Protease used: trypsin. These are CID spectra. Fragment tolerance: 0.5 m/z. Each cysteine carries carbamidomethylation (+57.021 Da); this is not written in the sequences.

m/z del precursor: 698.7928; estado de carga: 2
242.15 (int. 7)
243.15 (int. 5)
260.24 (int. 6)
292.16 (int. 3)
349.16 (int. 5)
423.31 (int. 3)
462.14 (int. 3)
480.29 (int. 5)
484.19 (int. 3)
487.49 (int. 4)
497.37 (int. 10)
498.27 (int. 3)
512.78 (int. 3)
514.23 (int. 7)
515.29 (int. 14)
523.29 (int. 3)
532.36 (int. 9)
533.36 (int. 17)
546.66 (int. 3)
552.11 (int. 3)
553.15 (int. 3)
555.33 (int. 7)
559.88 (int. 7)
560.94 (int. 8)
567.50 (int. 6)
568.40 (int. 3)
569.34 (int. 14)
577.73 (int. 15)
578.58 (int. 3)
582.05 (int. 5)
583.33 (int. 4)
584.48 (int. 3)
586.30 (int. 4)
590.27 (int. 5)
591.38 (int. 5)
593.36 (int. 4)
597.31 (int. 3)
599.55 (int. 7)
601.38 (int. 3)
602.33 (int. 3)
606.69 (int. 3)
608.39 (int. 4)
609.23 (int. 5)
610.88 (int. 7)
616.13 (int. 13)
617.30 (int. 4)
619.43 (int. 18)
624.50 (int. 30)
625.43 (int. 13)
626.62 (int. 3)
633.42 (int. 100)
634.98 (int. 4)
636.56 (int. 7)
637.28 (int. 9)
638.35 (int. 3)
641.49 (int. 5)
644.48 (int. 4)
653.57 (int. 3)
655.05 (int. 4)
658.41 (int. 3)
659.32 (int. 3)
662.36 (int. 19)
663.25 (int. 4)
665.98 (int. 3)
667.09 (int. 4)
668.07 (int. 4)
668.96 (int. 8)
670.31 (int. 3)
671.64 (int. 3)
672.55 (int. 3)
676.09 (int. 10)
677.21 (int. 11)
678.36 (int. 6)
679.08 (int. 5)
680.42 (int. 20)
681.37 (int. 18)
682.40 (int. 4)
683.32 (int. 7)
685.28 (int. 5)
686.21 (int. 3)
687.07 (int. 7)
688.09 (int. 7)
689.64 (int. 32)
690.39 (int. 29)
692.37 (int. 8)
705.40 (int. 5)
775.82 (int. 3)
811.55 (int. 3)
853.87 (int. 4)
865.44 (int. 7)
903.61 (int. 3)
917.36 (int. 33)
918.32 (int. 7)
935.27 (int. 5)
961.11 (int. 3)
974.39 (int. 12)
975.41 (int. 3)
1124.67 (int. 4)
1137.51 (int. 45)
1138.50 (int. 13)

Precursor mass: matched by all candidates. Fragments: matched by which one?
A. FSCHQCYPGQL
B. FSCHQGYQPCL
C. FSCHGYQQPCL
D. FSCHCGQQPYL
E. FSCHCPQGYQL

E, that is, FSCHCPQGYQL. Match counts for b and y ions: 9 for A, 8 for B, 7 for C, 8 for D and 16 for E.

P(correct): 0.99
Explained peaks: 260.24: y2, 423.31: y3, 480.29: y4, 608.39: y5, 705.40: y6, 865.44: y7, 532.36: b4, 692.37: b5, 917.36: b7, 974.39: b8, 1137.51: b9, 569.34: b9^2+, 633.42: b10^2+, 591.38: y5-17, 514.23: b4-18, 515.29: b4-17, 689.64: precursor-18^2+, 918.32: b7 iso1, 975.41: b8 iso1, 1138.50: b9 iso1